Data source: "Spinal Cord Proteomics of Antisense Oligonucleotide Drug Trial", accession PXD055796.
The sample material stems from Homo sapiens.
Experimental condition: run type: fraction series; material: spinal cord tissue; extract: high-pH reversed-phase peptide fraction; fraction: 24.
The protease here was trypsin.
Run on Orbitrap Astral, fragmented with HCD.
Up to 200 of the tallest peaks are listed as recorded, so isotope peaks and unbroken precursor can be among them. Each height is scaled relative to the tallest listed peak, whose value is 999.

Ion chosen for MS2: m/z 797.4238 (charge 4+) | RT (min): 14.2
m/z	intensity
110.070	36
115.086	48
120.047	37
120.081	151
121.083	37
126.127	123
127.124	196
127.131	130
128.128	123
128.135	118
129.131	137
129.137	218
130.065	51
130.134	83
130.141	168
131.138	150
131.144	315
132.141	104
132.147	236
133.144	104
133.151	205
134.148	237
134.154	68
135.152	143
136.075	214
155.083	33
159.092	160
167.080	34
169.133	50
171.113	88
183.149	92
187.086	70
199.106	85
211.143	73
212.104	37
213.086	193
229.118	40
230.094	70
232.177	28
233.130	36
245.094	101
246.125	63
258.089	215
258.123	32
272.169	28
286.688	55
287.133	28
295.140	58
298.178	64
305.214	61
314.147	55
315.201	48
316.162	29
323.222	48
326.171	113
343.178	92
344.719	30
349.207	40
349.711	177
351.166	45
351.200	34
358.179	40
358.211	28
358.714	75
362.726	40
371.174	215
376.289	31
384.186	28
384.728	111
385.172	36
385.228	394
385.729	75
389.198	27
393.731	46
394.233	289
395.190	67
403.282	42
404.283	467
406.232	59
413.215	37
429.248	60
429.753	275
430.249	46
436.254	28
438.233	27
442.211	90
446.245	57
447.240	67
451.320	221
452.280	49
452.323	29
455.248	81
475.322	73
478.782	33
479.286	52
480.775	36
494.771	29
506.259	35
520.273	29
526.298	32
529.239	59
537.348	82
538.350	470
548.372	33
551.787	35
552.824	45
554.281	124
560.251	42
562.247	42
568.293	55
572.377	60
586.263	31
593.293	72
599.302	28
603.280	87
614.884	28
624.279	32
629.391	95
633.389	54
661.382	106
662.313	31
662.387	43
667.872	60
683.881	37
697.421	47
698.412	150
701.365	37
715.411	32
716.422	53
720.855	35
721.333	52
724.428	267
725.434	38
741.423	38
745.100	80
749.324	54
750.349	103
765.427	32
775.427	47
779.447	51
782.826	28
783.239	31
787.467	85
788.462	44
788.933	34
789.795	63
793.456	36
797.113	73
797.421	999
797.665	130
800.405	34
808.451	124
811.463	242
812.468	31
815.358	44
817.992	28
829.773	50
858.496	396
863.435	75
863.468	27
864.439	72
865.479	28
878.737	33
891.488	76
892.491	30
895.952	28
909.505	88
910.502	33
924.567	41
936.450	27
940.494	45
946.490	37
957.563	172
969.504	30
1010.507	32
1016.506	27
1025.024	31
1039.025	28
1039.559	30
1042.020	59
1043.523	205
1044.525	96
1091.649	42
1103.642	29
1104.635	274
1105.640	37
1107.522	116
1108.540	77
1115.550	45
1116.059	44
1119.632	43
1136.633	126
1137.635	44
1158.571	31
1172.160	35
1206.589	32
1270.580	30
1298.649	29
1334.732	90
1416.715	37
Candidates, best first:
1. (+304.21)-VPAGSAAVFPC(+57.02)IASGYPTPDISWSK(+304.21), firm, 99%
Formula: C134[13C]14H226N30[15N]4O41S; Intensity explained: 52%; Bonds covered: 15 of 24; Source protein: Basement membrane-specific heparan sulfate proteoglycan core protein (HSPG2, P98160); Residues: 3586-3610; Taxon: Homo sapiens; Stretches of unproven order: P2-A3, P10-Y16, P17-T18, D20-I21
Interpreted peaks: 120.081 is F immonium; 121.083 is F immonium M+1; 126.127 is reporter ion; 127.124 is reporter ion; 127.131 is reporter ion; 128.128 is reporter ion; 128.135 is reporter ion; 129.131 is reporter ion; 129.137 is reporter ion; 130.134 is reporter ion; 130.141 is reporter ion; 131.138 is reporter ion; 131.144 is reporter ion; 132.141 is reporter ion; 132.147 is reporter ion; 133.144 is reporter ion; 133.151 is reporter ion; 134.148 is reporter ion; 134.154 is reporter ion; 135.152 is reporter ion; 136.075 is Y immonium; 159.092 is W immonium; 287.133 is AGSA internal; 305.214 is cleaved tag; 326.171 is PDI internal; 362.726 is y3++; 371.174 is PC(+57.02)I internal; 376.289 is a1; 384.186 is PAGSA internal; 404.283 is b1; 406.232 is y4++; 442.211 is PC(+57.02)IA internal; 451.320 is y1; 452.323 is y1 M+1; 529.239 is PC(+57.02)IAS internal; 538.350 is y2; 572.377 is b3; 586.263 is PC(+57.02)IASG internal; 629.391 is b4; 667.872 is y9++; 698.412 is b5-H2O; 716.422 is b5; 724.428 is y3; 725.434 is y3 M+1; 787.467 is b6; 793.456 is y4-H2O; 797.421 is parent++++; 797.665 is parent++++ M+1; 811.463 is y4; 812.468 is y4 M+1; 858.496 is b7; 957.563 is b8; 1039.559 is y6; 1042.020 is y16++; 1104.635 is b9; 1105.640 is b9 M+1; 1115.550 is y17++; 1116.059 is y17++ M+1; 1136.633 is y7; 1137.635 is y7 M+1; 1334.732 is y9